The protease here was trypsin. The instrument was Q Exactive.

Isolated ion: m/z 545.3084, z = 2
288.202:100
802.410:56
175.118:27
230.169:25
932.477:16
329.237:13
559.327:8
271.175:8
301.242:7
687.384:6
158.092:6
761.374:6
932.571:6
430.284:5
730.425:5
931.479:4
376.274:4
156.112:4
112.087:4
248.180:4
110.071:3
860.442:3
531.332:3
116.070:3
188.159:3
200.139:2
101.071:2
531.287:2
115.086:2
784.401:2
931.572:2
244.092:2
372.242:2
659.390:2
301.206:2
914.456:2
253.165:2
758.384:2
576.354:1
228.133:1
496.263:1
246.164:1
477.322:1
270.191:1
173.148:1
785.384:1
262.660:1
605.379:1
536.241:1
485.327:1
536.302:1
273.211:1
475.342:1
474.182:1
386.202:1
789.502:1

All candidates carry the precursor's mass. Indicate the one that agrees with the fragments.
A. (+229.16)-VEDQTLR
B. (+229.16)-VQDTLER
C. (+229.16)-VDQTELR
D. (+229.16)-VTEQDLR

Option D, (+229.16)-VTEQDLR.

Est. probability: 99%
Peak identities:
* 288.202 = y2
* 802.410 = b5
* 175.118 = y1
* 230.169 = intact tag
* 329.237 = b1
* 559.327 = b3
* 271.175 = y2-NH3
* 301.242 = a1
* 687.384 = b4
* 158.092 = y1-NH3
* 761.374 = y6
* 430.284 = b2
* 112.087 = imm R-NH3
* 531.332 = a3
* 101.071 = imm Q
* 531.287 = y4
* 784.401 = b5-H2O
* 244.092 = int(QD)
* 659.390 = a4
* 270.191 = y2-H2O
* 785.384 = b5-NH3
* 536.302 = p-H2O 2+
* 474.182 = int(TEQD)
* 386.202 = y3-NH3